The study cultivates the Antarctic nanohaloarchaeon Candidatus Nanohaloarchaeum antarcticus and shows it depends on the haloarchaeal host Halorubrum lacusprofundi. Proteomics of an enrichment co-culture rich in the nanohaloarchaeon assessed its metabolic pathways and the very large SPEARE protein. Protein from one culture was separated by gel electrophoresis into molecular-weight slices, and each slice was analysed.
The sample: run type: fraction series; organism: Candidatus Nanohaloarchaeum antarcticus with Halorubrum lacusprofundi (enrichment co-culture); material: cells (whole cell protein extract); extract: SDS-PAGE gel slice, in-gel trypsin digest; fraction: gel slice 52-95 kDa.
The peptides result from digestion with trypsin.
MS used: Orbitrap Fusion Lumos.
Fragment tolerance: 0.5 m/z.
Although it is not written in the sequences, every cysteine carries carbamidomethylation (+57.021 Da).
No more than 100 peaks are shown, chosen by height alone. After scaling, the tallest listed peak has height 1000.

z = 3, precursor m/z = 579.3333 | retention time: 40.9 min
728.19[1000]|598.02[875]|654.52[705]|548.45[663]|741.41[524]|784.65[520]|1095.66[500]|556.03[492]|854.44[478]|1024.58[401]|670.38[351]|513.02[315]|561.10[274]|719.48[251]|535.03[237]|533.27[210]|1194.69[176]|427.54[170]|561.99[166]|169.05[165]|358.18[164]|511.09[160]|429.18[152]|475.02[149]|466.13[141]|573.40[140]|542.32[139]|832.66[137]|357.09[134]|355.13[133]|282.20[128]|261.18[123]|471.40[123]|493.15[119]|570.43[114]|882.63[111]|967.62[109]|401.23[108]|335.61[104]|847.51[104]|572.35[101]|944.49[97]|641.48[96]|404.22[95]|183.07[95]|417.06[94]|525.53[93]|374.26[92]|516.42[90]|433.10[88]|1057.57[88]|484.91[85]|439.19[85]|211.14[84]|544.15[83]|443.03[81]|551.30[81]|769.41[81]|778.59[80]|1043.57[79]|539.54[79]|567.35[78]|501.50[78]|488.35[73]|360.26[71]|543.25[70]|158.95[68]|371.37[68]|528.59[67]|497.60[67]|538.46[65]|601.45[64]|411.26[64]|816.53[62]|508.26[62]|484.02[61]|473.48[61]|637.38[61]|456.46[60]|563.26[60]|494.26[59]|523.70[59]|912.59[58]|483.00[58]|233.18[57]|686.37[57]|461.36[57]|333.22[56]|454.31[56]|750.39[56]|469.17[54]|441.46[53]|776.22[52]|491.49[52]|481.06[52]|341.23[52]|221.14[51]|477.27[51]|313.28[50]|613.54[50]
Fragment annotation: y3 = 333.22, y4 = 404.22, y5 = 533.27, y6 = 670.38, y7 = 741.41, y7^2 = 371.37, y8 = 854.44, y9 = 967.62, y10 = 1024.58, y10^2 = 513.02, y11 = 1095.66, y11^2 = 548.45, y12 = 1194.69, y12^2 = 598.02, y13^2 = 654.52, y14^2 = 728.19, y15^2 = 784.65, y16^3 = 556.03, b2 = 169.05, b3 = 282.20, b4 = 429.18, b5 = 542.32, b6 = 641.48, b8 = 769.41, b9 = 882.63, b4-H2O = 411.26, a4 = 401.23, p-H2O^3 = 573.40
Assignment: APLFLVAGIIAHEAGTR [very high, 99%]
Elemental formula: C80H130N22O21
Monoisotopic mass: 1734.9781 Da
Error: -0.0 ppm
Share of listed intensity explained: 57%
Bond coverage: 14 of 16
Neutral mass: 1734.978 Da
Order taken from the database: G15-R17